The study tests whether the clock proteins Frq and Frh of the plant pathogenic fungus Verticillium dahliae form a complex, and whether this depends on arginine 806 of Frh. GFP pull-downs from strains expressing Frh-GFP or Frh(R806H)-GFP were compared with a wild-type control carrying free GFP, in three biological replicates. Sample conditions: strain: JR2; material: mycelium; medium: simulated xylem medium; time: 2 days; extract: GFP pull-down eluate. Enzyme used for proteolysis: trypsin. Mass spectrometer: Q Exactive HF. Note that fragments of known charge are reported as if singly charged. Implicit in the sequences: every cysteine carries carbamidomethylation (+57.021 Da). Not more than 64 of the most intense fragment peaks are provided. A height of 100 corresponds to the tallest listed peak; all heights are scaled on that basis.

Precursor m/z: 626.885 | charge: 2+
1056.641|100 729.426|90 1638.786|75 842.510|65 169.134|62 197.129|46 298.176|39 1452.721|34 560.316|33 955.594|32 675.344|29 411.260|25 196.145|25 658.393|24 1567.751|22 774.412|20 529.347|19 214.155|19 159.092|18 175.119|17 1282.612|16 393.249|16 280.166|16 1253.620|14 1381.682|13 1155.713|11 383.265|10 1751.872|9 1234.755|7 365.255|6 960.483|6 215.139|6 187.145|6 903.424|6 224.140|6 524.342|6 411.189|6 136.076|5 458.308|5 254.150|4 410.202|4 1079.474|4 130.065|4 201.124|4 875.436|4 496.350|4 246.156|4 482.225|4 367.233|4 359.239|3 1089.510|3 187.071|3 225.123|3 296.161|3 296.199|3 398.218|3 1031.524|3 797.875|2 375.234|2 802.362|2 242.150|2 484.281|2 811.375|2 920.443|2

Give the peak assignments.
y1 +R 175.119, y2 +A 246.156, y3 +L 359.239, y4 +V 458.308, y5 +A 529.347, y6 +E 658.393, y7 +A 729.426, y8 +I 842.510, y9 +L 955.594, y10 +T 1056.641, y11 +V 1155.713, b2 +PV 197.129, b3 +T 298.176, b4 +L 411.260, b5 +I 524.342, b3-18 280.166, b4-18 393.249, a2 169.134, a4 383.265, a5 496.350, int TL-28 187.145, int VT 201.124, int TL 215.139

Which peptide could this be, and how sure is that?
- PVTLIAEAVLAR: confident

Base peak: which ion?
The peak at m/z 1056.641 comes from y10, that is, the last 10 residues (TLIAEAVLAR), charge 1+.

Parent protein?
6-phosphogluconate dehydrogenase, decarboxylating (VDGE_04413, A0A444S3I9), residues 306 to 317; it is shared, with other genes numbering 1.

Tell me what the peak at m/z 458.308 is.
The ion y4 gives the peak at m/z 458.308; it corresponds to the last 4 residues (VLAR), charge 1+.

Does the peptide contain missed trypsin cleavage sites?
Count: 0.